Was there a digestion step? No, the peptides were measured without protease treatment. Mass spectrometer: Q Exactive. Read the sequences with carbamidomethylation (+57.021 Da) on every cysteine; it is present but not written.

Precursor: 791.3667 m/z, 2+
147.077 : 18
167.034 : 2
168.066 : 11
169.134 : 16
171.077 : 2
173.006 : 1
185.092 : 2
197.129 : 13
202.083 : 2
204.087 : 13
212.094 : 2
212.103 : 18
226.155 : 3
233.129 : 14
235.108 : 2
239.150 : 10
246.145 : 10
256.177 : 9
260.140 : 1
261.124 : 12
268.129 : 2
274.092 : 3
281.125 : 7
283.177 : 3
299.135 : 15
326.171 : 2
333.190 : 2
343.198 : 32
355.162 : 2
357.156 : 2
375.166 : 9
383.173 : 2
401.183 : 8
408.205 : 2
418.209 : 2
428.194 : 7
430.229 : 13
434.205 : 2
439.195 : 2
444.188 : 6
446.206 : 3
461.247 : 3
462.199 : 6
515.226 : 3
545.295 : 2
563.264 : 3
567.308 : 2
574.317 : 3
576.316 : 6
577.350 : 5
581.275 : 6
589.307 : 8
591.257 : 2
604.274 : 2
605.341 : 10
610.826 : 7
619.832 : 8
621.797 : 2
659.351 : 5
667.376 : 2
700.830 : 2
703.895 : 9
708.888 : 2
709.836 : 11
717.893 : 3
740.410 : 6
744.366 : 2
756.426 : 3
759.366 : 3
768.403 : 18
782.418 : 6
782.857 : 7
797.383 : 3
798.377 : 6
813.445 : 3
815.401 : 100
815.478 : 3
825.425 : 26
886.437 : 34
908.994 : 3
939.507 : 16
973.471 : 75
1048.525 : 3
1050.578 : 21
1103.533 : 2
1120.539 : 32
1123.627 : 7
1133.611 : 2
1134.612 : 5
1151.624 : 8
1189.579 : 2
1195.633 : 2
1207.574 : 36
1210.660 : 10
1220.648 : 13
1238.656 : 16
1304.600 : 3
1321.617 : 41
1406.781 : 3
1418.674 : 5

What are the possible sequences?
YPNSFSAPEQQRSA
ID confidence: 99%

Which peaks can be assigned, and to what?
333.190 → y3
461.247 → y4
589.307 → y5
815.401 → y7
408.205 → y7^2
886.437 → y8
973.471 → y9
1120.539 → y10
1207.574 → y11
1321.617 → y12
1418.674 → y13
709.836 → y13^2
261.124 → b2
375.166 → b3
462.199 → b4
798.377 → y7-17
1304.600 → y12-17
700.830 → y13-18^2
357.156 → b3-18
444.188 → b4-18
591.257 → b5-18
233.129 → a2
434.205 → a4
782.857 → prec-17^2
202.083 → int(NS)
212.103 → int(PN)
235.108 → int(SF)
281.125 → int(PNS-18)
299.135 → int(PNS)
355.162 → int(PEQ)
446.206 → int(PNSF)
604.274 → int(PNSFSA)

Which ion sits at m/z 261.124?
m/z 261.124 is due to b2, that is, the first 2 residues (YP), charge 1+.

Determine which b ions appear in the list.
b2, b3 and b4.

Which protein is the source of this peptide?
Catalase (Cat, P24270, Mus musculus), residues 405 to 418.